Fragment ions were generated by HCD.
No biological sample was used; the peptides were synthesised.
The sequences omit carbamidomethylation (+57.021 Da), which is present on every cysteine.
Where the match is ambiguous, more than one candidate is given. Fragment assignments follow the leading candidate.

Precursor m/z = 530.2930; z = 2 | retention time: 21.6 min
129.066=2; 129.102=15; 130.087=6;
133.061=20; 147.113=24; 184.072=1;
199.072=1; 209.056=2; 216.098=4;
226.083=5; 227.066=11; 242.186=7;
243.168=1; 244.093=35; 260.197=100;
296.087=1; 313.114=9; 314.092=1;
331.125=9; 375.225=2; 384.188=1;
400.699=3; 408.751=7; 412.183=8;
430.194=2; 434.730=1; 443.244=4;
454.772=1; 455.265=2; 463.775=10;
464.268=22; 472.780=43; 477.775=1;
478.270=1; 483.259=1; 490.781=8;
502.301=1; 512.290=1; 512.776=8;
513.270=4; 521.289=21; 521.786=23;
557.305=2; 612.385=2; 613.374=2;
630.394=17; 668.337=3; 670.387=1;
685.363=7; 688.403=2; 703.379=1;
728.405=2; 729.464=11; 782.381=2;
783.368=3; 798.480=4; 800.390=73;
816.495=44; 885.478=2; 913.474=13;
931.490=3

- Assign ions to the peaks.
  147.113,y1+ +K
260.197,y2+ +L
375.225,y3+ +D
630.394,y5+ +VR
729.464,y6+ +V
816.495,y7+ +S
408.751,y7++
472.780,y8++ +Q
244.093,b2+ +DQ
331.125,b3+ +S
430.194,b4+ +V
685.363,b6+ +VR
800.390,b7+ +D
400.699,b7++
913.474,b8+ +L
129.102,y1-H2O+
130.087,y1-NH3+
242.186,y2-H2O+
243.168,y2-NH3+
612.385,y5-H2O+
613.374,y5-NH3+
798.480,y7-H2O+
463.775,y8-H2O++
464.268,y8-NH3++
226.083,b2-H2O+
227.066,b2-NH3+
313.114,b3-H2O+
412.183,b4-H2O+
668.337,b6-NH3+
782.381,b7-H2O+
783.368,b7-NH3+
216.098,a2+
885.478,a8+
521.289,precursor-H2O++
521.786,precursor-NH3++

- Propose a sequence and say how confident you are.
  DQSVVRDLK (very high)

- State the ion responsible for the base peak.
  m/z 260.197 is labelled y2+, which refers to the last 2 residues (LK), charge 1+.

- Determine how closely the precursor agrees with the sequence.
  theoretical_mz=530.2933; error=-0.5 ppm.

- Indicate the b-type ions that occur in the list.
  b2, b3, b4, b6, b7 and b8.